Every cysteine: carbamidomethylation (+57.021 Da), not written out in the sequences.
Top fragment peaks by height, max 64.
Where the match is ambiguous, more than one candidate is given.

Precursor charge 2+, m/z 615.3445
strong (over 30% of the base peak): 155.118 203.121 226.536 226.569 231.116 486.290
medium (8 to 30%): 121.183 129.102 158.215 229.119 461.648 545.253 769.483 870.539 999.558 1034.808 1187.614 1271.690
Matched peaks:
486.29 y4
203.12 a2
231.12 b2
129.10 y1-H2O
999.56 y9
870.54 y8
769.48 y7
Proposed sequence: VMETLGLPIEK
Posterior probability: 75%
Not ruled out: VMETLGLPLEK - 15%
These differ only by I and L, which have the same mass.
Observed mass: 1228.674 Da

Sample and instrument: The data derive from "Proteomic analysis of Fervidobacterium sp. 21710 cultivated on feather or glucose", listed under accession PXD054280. The study asks which enzymes the thermophilic anaerobic bacterium Fervidobacterium sp. 21710 uses to degrade chicken feather keratin. Cells were grown with feather or glucose as sole carbon source, and both the cellular proteome and the exoproteome were analysed by label-free shotgun proteomics and compared between feather and glucose cultures. The sample: organism: Fervidobacterium sp; strain: DSM 21710; genome: CP126500. Enzyme: trypsin. The instrument in this experiment was Orbitrap Exploris 480.